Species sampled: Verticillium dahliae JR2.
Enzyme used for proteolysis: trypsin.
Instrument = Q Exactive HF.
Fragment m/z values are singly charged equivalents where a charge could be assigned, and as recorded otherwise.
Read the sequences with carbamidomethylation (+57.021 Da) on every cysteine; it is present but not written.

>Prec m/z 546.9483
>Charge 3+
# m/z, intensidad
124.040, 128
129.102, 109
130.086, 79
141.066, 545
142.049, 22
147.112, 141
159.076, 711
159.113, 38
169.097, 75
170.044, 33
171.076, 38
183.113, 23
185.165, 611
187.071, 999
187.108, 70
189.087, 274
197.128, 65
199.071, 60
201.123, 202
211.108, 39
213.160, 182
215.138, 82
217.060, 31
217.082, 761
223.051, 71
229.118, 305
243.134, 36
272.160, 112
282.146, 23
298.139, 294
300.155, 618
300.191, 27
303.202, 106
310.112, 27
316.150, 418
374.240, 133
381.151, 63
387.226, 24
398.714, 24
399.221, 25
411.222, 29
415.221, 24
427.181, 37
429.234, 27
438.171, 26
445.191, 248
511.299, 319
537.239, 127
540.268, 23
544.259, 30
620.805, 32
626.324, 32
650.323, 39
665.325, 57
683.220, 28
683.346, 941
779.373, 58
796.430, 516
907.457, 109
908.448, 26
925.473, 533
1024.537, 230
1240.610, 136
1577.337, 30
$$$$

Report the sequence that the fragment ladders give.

The precursor m/z of 546.9483 at charge 3+ translates to a neutral mass of 1637.823 Da.

y series, read from the C-terminus, starting from water plus a proton (19.018):
y1 147.112: +128.094 = K
y ion 303.202: +156.090 = a gap, perhaps R, or G + V
y ion 374.240: +71.038 = A
y ion 511.299: +137.059 = H
y ion 626.324: +115.025 = D
y ion 683.346: +57.022 = G
y ion 796.430: +113.084 = L/I
y ion 925.473: +129.043 = E
y ion 1024.537: +99.064 = V
y ion 1240.610: +216.073 = a gap, perhaps D + T, or E + S
Taking the last y ion from MH+ leaves 398.22 = an unread stretch

b ladder from the N-terminus, baseline proton = 1.007:
b ion 187.071: +186.064 = a gap, perhaps W, or A + D, or E + G
b ion 300.155: +113.084 = L/I
b ion 399.221: +99.066 = V

What the steps support is <186.064>LV<216.073>VELGDHA<156.090>K; they leave the rest open. L is written for L/I.

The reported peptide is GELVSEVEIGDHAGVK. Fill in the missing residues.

The gap of 186.064 is GE, calculated 186.064.
The gap of 216.073 is SE, calculated 216.075.
The gap of 156.090 is GV, calculated 156.090.
The peptide's calculated mass is 1637.826 Da.

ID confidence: secure, 99%
Peaks accounted for:
y1-H2O 129.102
y1-NH3 130.086
y1 147.112
a2 159.076
int. VS-CO 159.113
int. VS-H2O 169.097
int. LV-CO 185.165
b2 187.071
int. VS 187.108
int. SE-CO 189.087
int. SE-H2O 199.071
int. EV-CO 201.123
int. EV-H2O 211.108
int. LV 213.160
int. EL-CO 215.138
int. SE 217.082
int. EV 229.118
int. EL 243.134
a3 272.160
b3-H2O 282.146
int. VSE-H2O 298.139
b3 300.155
int. LVS 300.191
y3 303.202
int. GDH 310.112
int. VSE 316.150
y4 374.240
int. GDHA 381.151
b4 399.221
int. VSEV 415.221
int. ELVS 429.234
int. SEVE 445.191
y5 511.299
y12 2+ 620.805
y6 626.324
y7 683.346
y8 796.430
y9-H2O 907.457
y9-NH3 908.448
y9 925.473
y10 1024.537
y12 1240.610